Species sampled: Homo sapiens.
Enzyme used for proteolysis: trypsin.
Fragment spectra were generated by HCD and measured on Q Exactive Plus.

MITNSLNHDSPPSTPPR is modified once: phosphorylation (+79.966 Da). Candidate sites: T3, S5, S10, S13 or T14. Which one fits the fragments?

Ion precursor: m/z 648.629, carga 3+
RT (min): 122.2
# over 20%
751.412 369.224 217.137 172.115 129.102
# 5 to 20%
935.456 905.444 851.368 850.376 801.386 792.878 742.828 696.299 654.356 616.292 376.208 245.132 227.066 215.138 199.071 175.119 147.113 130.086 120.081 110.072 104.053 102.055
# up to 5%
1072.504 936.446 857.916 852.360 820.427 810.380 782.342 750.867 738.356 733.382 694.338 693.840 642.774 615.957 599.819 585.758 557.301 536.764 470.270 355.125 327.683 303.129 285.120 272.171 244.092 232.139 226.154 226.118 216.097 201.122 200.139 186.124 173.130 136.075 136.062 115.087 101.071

The site of modification is S10; the peptide is MITNSLNHDS(ph)PPSTPPR. The signal assigned to y7++ at 376.208, y6+ at 654.356 and y7+ at 751.412 is compatible with S10 and not with S13. The assignment to S10 agrees with y7++ at 376.208, y6+ at 654.356 and y7+ at 751.412, while the assignment to T14 does not. Agreement with y10++ at 585.758 and y11++ at 642.774 is found for S10 but not for S5.

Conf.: 99%
Interpreted peaks: [(175.12, "y1+"), (272.17, "y2+"), (369.22, "y3+"), (470.27, "y4+"), (557.30, "y5+"), (654.36, "y6+"), (327.68, "y6++"), (751.41, "y7+"), (376.21, "y7++"), (585.76, "y10++"), (642.77, "y11++"), (742.83, "y13++"), (850.38, "y15++"), (245.13, "b2+"), (820.43, "y8-H3PO4+"), (935.46, "y9-H3PO4+"), (1072.50, "y10-H3PO4+"), (536.76, "y10-H3PO4++"), (693.84, "y13-H3PO4++"), (750.87, "y14-H3PO4++"), (801.39, "y15-H3PO4++"), (217.14, "a2+"), (173.13, "int SL-CO"), (201.12, "int SL"), (215.14, "int IT"), (216.10, "int TN"), (285.12, "int TNS-H2O"), (303.13, "int TNS"), (104.05, "M immonium"), (110.07, "H immonium"), (694.34, "y13-H3PO4++ isotope")]